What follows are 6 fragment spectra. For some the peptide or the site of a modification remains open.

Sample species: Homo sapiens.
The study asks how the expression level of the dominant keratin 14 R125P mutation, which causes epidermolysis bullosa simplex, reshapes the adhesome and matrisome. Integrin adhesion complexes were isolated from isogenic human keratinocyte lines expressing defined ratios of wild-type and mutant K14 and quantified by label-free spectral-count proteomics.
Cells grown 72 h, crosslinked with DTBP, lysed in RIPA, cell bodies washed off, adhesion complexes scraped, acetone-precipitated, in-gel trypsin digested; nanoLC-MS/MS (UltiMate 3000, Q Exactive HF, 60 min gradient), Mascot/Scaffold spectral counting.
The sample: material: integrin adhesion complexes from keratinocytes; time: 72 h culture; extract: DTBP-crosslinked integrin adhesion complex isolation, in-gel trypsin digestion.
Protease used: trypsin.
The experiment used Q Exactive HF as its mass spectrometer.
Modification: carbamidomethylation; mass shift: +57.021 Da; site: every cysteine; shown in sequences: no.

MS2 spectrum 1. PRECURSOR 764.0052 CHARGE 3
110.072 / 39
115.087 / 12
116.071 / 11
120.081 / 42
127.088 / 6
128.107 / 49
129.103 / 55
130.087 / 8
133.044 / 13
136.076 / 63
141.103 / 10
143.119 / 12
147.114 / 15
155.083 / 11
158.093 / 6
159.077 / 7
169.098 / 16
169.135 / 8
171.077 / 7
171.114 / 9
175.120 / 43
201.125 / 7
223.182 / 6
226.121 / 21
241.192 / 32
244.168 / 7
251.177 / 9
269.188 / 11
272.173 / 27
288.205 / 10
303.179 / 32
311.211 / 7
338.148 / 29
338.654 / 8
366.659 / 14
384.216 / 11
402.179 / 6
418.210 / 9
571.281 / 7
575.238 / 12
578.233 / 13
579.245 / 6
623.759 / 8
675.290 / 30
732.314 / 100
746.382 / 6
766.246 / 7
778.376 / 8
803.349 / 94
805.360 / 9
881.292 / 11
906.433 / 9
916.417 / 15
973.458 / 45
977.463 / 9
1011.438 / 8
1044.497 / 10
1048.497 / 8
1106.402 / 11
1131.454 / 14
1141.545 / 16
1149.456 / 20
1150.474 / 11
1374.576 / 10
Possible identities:
  (+42.01)-LLDSKCDCDPAGIAGPCDAGR: fair, 80%
Peak identities:
y7	732.314
y8	803.349
a1	128.107
y10	973.458
y1	175.120
y3	303.179
a2	241.192
y6	675.290
y6²⁺	338.148
int PAG	226.121
b9	1149.456
int PA	169.098
y12	1141.545
y9	916.417
y7²⁺	366.659
b9-H2O	1131.454
y5	578.233
immonium C(cam)	133.044
int GI-CO	143.119
b9²⁺	575.238
int GP	155.083
b2	269.188
b3	384.216
b12	1374.576
y11	1044.497
int PA-CO	141.103
int GI	171.114
y4	418.210
b2-H2O	251.177
b10²⁺	623.759
y12²⁺	571.281
y1-NH3	158.093
y8²⁺	402.179
int GP-CO	127.088

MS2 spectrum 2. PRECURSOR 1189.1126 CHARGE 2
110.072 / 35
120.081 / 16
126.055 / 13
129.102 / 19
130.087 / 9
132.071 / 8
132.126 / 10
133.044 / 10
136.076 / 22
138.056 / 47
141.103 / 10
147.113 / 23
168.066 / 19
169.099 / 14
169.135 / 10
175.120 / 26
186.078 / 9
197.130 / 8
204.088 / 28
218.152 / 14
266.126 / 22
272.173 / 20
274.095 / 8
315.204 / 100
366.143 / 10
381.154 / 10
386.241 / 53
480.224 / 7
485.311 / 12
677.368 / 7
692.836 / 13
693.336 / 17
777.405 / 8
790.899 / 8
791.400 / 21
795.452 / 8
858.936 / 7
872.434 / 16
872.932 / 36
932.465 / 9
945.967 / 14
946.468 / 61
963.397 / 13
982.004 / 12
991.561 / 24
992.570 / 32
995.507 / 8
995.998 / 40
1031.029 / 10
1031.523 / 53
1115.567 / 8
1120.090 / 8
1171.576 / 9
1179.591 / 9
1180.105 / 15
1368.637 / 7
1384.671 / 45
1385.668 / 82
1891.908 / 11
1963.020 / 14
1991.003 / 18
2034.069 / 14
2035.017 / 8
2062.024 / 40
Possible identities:
  HQDVFSSAQ(+0.98)RLDPVYFVAPAK as its M+1 isotope: good, 90%
Peak identities:
y3	315.204
b12	1385.668
b16²⁺	946.468
b18²⁺	1031.523
y4	386.241
b17²⁺	995.998
b18	2062.024
b15²⁺	872.932
immonium H	110.072
y9 M+1	992.570
y9	991.561
y1	147.113
immonium Y	136.076
b2	266.126
b14²⁺	791.400
y1-H2O	129.102
b17	1991.003
b12²⁺	693.336
immonium F	120.081
precursor-NH3²⁺	1180.105
y2	218.152
int AP	169.099
y5	485.311
b16	1891.908
int AP-CO	141.103
b3	381.154
int PV-CO	169.135
y1-NH3	130.087
precursor-H2O²⁺	1179.591
y20²⁺	1120.090
b20²⁺	1115.567
y7	795.452
int PV	197.130
b4	480.224
b12-NH3	1368.637

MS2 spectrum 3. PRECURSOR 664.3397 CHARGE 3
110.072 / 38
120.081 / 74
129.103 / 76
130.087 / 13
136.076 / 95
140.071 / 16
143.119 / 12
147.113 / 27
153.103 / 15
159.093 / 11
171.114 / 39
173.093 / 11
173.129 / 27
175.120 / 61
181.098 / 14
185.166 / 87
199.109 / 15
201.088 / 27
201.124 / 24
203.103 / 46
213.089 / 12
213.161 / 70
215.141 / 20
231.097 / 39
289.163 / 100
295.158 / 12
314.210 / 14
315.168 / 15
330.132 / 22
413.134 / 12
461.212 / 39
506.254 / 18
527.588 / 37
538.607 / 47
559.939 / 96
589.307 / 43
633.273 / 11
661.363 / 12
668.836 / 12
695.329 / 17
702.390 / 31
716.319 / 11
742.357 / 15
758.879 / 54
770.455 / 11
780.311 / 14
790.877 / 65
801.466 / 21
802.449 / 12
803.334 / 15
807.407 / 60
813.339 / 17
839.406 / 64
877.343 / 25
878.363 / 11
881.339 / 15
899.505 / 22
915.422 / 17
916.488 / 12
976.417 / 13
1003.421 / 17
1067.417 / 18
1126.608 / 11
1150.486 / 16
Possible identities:
  VLTPPM(+15.99)GTVM(+31.99)DVLKGDNR: good, 85%
Peak identities:
y2	289.163
y15³⁺	559.939
a2	185.166
b2	213.161
y14²⁺	790.877
y15²⁺	839.406
y1	175.120
y15-CH4SO²⁺	807.407
y14-CH4SO²⁺	758.879
y5	589.307
y4	461.212
y6	702.390
y7	801.466
y13²⁺	742.357
b3	314.210
y12²⁺	668.836
y5²⁺	295.158
y8	916.488

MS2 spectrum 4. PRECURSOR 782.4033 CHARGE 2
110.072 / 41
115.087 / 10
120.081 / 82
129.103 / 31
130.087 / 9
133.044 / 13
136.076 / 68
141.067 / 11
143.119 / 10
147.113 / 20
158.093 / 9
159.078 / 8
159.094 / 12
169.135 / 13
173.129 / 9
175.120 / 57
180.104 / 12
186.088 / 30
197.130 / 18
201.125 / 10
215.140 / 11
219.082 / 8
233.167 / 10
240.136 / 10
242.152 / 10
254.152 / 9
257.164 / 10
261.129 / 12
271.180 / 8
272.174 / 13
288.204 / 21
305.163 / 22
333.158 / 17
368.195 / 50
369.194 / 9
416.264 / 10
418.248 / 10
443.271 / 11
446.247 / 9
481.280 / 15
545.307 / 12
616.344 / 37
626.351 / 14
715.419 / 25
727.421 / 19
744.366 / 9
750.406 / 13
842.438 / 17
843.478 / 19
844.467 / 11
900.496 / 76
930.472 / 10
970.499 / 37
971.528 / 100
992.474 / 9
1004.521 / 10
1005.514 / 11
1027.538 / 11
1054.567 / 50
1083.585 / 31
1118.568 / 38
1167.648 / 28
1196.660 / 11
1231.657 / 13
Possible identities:
  GGAFLM(+15.99)AGQVAEQLR: firm, 99%
Peak identities:
y9	971.528
immonium F	120.081
y8	900.496
y1	175.120
y10-CH4SO	1054.567
y10	1118.568
y5	616.344
b3	186.088
y11-CH4SO	1167.648
y6	715.419
a4	305.163
y2	288.204
y7	843.478
b4	333.158
y11	1231.657
precursor-CH4SO²⁺	750.406
y4	545.307
int LM(+15.99)	261.129
a5	418.248
y3	416.264
int QL	242.152
b5	446.247
a3	158.093
int M(+15.99)A	219.082
y2-NH3	271.180

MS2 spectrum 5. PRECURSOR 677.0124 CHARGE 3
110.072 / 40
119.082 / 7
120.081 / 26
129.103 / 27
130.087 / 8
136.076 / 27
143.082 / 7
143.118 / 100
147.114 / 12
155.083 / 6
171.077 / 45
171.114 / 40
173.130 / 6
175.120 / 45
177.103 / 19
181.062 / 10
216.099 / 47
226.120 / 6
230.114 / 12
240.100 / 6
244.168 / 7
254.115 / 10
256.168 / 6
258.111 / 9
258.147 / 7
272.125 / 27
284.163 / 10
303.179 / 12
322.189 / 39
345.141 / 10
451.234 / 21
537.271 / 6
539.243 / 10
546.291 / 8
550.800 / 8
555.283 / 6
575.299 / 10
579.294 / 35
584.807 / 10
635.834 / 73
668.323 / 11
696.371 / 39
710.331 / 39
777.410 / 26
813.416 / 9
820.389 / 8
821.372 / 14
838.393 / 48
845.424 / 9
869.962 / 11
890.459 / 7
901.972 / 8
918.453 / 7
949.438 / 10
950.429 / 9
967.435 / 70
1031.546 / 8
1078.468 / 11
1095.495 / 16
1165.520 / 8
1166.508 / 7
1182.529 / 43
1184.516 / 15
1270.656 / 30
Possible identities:
  GFP(+15.99)GTP(+15.99)GIP(+15.99)GPLGHP(+15.99)GPQGPK: speculative, 35%
Peak identities:
y13²⁺	635.834
immonium H	110.072
y7	696.371
y13	1270.656
y1-H2O	129.103
int P(+15.99)GT	272.125
y16²⁺	777.410
immonium F	120.081
a2	177.103
y1	147.114
y3-NH3	284.163
int P(+15.99)GPLGH	575.299
int P(+15.99)GT-H2O	254.115
y1-NH3	130.087
y11²⁺	550.800
y9	890.459
y2	244.168
int P(+15.99)GTP(+15.99)GI	555.283

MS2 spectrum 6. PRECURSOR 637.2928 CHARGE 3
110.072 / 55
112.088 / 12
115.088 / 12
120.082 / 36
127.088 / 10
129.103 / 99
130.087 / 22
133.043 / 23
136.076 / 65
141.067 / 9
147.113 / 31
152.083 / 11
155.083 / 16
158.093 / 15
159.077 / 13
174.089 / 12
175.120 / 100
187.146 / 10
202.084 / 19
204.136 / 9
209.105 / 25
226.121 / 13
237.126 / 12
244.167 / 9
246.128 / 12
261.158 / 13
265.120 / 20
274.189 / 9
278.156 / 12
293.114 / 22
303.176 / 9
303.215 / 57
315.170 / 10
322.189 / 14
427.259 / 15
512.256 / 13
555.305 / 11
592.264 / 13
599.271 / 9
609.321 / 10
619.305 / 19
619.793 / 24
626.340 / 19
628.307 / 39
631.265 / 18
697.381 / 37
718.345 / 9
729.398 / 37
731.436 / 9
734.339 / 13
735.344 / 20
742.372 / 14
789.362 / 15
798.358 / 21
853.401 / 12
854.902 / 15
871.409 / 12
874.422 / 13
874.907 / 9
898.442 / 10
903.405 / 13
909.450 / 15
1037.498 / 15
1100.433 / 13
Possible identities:
  NSLCIENSCIAAHDKR, carrying a sodium ion in place of a proton (+21.982 Da) at an undetermined site: good, 90%
Peak identities:
y1	175.120
y2	303.215
immonium H	110.072
y6	697.381
immonium C(cam)	133.043
y13²⁺	798.358
b2	202.084
y5	626.340
y1-NH3	158.093
y14²⁺	854.902
y13-H2O²⁺	789.362
b9	1100.433
y4²⁺	278.156
immonium R-NH3	112.088
a2	174.089
y4	555.305
b3	315.170
y5-NH3	609.321
y12²⁺	718.345